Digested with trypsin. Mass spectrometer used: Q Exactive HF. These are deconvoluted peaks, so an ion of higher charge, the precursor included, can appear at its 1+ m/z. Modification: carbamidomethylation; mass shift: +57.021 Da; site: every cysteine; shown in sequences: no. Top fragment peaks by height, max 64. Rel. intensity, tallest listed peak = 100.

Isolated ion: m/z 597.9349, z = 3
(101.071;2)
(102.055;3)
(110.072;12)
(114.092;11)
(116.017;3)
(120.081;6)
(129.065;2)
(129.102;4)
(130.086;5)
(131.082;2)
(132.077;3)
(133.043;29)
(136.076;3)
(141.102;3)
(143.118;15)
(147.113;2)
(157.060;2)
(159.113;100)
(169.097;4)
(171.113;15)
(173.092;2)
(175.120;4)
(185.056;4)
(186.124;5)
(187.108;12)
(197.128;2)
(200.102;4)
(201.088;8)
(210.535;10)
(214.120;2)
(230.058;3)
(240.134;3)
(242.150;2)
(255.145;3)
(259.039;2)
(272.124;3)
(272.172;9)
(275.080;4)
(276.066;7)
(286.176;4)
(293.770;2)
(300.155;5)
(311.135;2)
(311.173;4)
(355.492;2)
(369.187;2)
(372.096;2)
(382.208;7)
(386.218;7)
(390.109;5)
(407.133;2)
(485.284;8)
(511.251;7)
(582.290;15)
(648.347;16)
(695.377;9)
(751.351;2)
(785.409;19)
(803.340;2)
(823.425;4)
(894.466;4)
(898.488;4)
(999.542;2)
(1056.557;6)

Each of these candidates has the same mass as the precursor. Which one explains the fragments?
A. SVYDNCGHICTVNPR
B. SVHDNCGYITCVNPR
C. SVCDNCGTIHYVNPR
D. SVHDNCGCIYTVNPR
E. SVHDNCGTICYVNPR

The answer is C, SVCDNCGTIHYVNPR. b and y ions matched to peaks: 6 for A, 6 for B, 11 for C, 6 for D and 7 for E.

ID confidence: confident, 99%
Fragment annotation:
159.113	a2
133.043	Imm-C(cam)
785.409	y6
648.347	y5
187.108	b2
110.072	Imm-H
272.172	y2
485.284	y4
386.218	y3
276.066	internal CD
1056.557	y9
186.124	internal VN-CO
390.109	internal CDN
175.120	y1
169.097	b2-H2O
275.080	internal NC
898.488	y7
311.173	internal VNP
255.145	y2-NH3
136.076	Imm-Y
803.340	y13++
214.120	internal VN
369.187	y3-NH3
999.542	y8